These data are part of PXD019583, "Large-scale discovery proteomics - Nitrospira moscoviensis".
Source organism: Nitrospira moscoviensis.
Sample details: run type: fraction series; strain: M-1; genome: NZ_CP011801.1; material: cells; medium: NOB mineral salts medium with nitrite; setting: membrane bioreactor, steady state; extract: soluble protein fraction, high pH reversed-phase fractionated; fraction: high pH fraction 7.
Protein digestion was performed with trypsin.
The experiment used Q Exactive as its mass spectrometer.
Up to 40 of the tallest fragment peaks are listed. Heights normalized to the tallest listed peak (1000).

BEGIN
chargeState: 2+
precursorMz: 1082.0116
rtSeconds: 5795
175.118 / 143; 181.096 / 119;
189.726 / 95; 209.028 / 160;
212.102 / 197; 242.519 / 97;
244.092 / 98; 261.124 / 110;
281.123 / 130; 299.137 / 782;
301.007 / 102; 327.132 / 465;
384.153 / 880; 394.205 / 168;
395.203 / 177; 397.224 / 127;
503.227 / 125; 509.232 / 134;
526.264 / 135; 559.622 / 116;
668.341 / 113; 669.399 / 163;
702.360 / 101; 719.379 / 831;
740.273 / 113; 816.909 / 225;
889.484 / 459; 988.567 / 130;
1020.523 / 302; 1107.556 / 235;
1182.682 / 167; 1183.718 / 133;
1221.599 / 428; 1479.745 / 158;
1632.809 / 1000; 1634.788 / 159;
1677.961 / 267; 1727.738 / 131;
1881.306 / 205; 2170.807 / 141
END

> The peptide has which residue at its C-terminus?
Arginine [R].

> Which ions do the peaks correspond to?
y1+ at 175.118, y3+ at 395.203, y6+ at 719.379, y8+ at 889.484, y9+ at 1020.523, y10+ at 1107.556, y11+ at 1221.599, y16+ at 1632.809, y16++ at 816.909, b2+ at 327.132, b3+ at 384.153, y6-NH3+ at 702.360, a2+ at 299.137, internal PN at 212.102

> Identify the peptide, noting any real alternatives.
#1 YYGFPGGSINSMGLPNLGYR 99%

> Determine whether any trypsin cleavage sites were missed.
No site was missed.

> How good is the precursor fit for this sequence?
Theoretical m/z = 1082.0200, thus error = -7.8 ppm.

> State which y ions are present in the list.
y1, y3, y6, y8, y9, y10, y11 and y16.

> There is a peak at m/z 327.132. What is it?
You are looking at b2+ at m/z 327.132, which corresponds to the first 2 residues (YY), charge 1+.